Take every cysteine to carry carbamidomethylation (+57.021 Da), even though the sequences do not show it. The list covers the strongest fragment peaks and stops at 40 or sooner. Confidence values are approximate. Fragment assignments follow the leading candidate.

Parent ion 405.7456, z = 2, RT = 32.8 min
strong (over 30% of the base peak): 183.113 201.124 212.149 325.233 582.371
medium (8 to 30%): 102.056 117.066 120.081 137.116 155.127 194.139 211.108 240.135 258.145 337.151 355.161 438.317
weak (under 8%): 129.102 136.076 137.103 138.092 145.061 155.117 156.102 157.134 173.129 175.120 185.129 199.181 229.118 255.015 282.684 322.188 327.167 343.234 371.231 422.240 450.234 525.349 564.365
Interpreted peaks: 155.127 y(1) +K[Label:13C(6)15N(2)] | 212.149 y(2) +G | 325.233 y(3) +I | 438.317 y(4) +I | 525.349 y(5) +S | 582.371 y(6) +G | 229.118 b(2) +EV | 137.116 y(1)-H2O | 194.139 y(2)-H2O | 564.365 y(6)-H2O | 282.684 y(6)-H2O^2+ | 211.108 b(2)-H2O | 355.161 b(4)-H2O | 102.056 a(1) | 201.124 a(2) | 258.145 a(3) | 117.066 internal-GS-CO | 145.061 internal-GS | 371.231 internal-GSII
Peptide: EVGSIIGK[Label:13C(6)15N(2)]
P(correct): 0.99
PTMs: a heavy SILAC label on K8
Calculated monoisotopic mass: 809.4738 Da
Bonds covered: 6 of 7
Stretches of unproven order: E1-V2

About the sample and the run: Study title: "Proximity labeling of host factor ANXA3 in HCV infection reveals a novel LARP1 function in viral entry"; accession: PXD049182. Conditions of this sample: organism: Homo sapiens; hepatitis C virus; strain: Huh7.5; material: cell lysate streptavidin pull-down; extract: biotinylated proteins, streptavidin enrichment, in-gel trypsin digest. Proteins were digested with trypsin. The measurements used Q Exactive as the mass spectrometer and HCD for fragmentation.